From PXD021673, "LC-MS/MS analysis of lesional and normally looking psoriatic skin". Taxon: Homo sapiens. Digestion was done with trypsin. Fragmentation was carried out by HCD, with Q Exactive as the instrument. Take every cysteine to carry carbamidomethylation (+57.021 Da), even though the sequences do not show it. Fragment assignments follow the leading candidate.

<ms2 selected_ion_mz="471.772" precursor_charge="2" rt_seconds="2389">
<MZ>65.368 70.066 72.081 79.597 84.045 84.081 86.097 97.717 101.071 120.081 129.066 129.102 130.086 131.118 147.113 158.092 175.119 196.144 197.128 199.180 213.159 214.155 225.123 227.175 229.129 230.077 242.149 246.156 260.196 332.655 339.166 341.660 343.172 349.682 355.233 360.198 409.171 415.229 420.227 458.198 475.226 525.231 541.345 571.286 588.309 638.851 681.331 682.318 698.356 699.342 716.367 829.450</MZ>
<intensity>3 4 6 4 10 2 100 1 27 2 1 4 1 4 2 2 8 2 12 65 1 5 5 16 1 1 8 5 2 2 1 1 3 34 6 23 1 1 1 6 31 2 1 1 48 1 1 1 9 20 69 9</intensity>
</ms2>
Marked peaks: {"175.119": "y1 +R", "246.156": "y2 +A", "360.198": "y3 +N", "475.226": "y4 +D", "588.309": "y5 +I", "716.367": "y6 +Q", "829.450": "y7 +L", "415.229": "y7^2+", "227.175": "b2 +IL", "355.233": "b3 +Q", "158.092": "y1-NH3", "229.129": "y2-NH3", "343.172": "y3-NH3", "458.198": "y4-NH3", "571.286": "y5-NH3", "698.356": "y6-H2O", "699.342": "y6-NH3", "349.682": "y6-H2O^2+", "199.180": "a2", "214.155": "internal-LQ-CO", "230.077": "internal-DN", "242.149": "internal-LQ", "84.045": "imm Q-NH3", "86.097": "imm L/I", "101.071": "imm Q"}
Candidates, best first: {"ILQIDNAR": "50%", "LLQIDNAR": "50%"}
Observed mass: 941.529 Da